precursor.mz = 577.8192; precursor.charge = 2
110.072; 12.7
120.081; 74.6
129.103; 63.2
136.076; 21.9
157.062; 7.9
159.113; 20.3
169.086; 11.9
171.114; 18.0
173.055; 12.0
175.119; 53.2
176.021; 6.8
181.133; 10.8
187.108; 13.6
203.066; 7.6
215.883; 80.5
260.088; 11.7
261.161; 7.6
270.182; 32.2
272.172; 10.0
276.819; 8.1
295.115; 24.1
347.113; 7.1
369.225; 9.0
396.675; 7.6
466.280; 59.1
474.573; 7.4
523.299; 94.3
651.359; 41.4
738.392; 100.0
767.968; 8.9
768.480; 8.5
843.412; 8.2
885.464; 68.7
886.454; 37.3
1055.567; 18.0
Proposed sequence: VGIFSQGPPPR, near certain
Mods: none | Elemental formula: C53H83N15O14 | Calculated monoisotopic mass: 1153.6244 Da | Error: -0.5 ppm | Explained intensity: 66% | Cleavages seen: 9 of 10 | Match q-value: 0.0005 | Protein: Aminomethyltransferase (LOC100824957, I1J202) | Species: Brachypodium distachyon | Neutral mass: 1153.624 Da
Ion assignments: 175.119: y1, 272.172: y2, 369.225: y3, 466.280: y4, 523.299: y5, 651.359: y6, 738.392: y7, 885.464: y8, 1055.567: y10, 270.182: b3, 129.103: a2, 171.114: internal GI, 261.161: internal IF, 120.081: imm F

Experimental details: Species of origin: Brachypodium distachyon. Co-IP eluates run briefly on 12.5% SDS-PAGE, excised as single band, reduced, alkylated, in-gel trypsin digested; nanoLC on C18 PepMap 25 cm, 30 min gradient; Q Exactive HF-X top-15 DDA with HCD. Conditions of this sample: material: leaf; health: healthy; extract: co-immunoprecipitation eluate, in-gel trypsin digest. enzyme=trypsin. Fragment peaks have been charge-reduced to 1+ wherever their charge could be determined.